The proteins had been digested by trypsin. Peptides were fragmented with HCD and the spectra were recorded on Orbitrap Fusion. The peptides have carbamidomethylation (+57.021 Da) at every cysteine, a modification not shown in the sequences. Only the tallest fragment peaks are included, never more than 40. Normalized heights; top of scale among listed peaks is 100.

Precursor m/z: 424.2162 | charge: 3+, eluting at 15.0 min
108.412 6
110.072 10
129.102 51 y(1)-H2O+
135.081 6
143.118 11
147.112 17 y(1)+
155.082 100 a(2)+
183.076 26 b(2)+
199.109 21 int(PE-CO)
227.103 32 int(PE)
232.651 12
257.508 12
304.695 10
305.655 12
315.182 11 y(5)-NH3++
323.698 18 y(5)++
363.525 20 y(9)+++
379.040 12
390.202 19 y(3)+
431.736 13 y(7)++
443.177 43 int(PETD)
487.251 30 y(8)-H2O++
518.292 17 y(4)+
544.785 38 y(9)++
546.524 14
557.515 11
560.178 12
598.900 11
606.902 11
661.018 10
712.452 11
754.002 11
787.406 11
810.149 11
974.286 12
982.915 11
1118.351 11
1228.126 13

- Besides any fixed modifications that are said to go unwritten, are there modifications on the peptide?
  Yes, it carries cyclisation to pyroglutamate on the N-terminus.

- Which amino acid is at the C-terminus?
  K, that is, lysine.

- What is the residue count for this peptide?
  11 residues.

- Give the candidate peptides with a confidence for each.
  * (-17.03)-QAPETDKKNEK - firm, 99%